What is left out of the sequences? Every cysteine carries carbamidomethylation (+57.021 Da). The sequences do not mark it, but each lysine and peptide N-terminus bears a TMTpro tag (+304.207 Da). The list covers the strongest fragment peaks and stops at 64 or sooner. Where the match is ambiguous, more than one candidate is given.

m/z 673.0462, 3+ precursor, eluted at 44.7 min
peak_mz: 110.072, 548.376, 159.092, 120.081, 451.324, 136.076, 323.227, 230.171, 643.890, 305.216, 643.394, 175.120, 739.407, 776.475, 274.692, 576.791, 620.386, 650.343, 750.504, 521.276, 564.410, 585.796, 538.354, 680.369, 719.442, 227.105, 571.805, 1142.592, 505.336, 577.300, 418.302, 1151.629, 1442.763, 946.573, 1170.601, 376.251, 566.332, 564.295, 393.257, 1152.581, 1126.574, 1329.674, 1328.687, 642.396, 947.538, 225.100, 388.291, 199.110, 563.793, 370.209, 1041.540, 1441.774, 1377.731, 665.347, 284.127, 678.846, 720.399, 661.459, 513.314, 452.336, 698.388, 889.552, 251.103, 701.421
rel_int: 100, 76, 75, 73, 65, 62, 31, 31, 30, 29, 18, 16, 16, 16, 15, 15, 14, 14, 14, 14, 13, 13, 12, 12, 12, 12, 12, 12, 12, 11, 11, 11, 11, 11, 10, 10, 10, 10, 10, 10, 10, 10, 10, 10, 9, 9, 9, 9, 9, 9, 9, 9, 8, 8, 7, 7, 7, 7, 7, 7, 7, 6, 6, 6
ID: RYDGSWTWLPK
How sure: 0.99
Chemical formula: C83[13C]14H143N19[15N]4O23
Theoretical neutral mass: 2016.1078 Da
Precursor mass error: +4.4 ppm
Protein: Transmembrane protein 240 (Tmem240, B2RWJ3)
Location: 123-133
Precursor neutral mass: 2016.117 Da
Peak annotations: [(136.076, "imm Y"), (159.092, "imm W"), (274.692, "y(2)^2+"), (305.216, "cleaved tag"), (370.209, "b(3)^2+"), (451.324, "y(1)"), (548.376, "y(2)"), (576.791, "b(7)-18^2+"), (585.796, "b(7)^2+"), (661.459, "y(3)"), (678.846, "b(8)^2+"), (739.407, "b(3)"), (1142.592, "a(7)"), (1152.581, "b(7)-18"), (1170.601, "b(7)")]
Likely interfering peptide: MALVGLGVSHSVLK/3 at m/z 673.75, with y(2) 564.410, y(4) 750.504, b(5) 776.475, b(6) 889.552, b(7) 946.573

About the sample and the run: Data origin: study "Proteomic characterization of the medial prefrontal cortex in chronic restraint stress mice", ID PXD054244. The material is from Mus musculus. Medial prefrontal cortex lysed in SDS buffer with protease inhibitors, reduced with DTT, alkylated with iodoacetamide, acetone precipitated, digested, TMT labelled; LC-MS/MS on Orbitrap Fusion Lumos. Sample conditions: material: medial prefrontal cortex. Digestion protease: trypsin. Spectrometer: Orbitrap Fusion Lumos.